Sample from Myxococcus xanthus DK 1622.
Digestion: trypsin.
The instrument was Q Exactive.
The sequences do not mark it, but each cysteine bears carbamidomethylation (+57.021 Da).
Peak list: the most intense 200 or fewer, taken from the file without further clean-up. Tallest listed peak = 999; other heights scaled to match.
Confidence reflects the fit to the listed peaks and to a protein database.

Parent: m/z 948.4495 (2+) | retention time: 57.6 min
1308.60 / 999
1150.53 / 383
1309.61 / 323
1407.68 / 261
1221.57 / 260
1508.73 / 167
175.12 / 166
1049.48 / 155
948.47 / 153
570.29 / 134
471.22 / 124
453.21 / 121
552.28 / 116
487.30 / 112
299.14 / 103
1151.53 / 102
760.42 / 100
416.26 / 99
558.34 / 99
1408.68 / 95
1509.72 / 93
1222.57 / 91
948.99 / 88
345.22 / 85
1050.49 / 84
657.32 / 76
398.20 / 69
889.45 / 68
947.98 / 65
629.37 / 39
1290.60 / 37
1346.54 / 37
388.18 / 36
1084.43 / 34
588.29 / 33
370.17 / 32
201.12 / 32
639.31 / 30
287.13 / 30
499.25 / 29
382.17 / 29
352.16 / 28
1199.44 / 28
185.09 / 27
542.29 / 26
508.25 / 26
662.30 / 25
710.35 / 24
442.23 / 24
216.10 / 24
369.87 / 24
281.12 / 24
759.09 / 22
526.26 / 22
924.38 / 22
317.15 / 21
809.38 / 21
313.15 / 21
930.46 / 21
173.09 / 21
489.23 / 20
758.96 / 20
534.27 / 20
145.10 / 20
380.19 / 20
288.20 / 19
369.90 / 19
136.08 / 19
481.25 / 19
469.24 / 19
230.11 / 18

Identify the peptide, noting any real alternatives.
  ATGGTTVSATCEMAAAAGIR [secure, 99%]

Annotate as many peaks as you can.
- y13, 1308.60
- y11, 1150.53
- y13 13C, 1309.61
- y14, 1407.68
- y12, 1221.57
- y15, 1508.73
- y1, 175.12
- y10, 1049.48
- b7-H2O, 570.29
- b6-H2O, 471.22
- y5, 487.30
- y11 13C, 1151.53
- y8, 760.42
- y4, 416.26
- y6, 558.34
- y14 13C, 1408.68
- y15 13C, 1509.72
- y12 13C, 1222.57
- y3, 345.22
- y10 13C, 1050.49
- b8-H2O, 657.32
- y9, 889.45
- y7, 629.37
- y13-H2O, 1290.60
- b5, 388.18
- b7, 588.29
- b5-H2O, 370.17
- internal TV, 201.12
- b4, 287.13
- internal TGG, 216.10
- internal TGGT, 317.15
- b2, 173.09
- b6, 489.23
- a2, 145.10
- y2, 288.20
- b3, 230.11

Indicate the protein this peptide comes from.
Pseudouridine-5'-phosphate glycosidase (psuG, Q1D739), residues 99 to 118.

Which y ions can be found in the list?
y1, y2, y3, y4, y5, y6, y7, y8, y9, y10, y11, y12, y13, y14 and y15.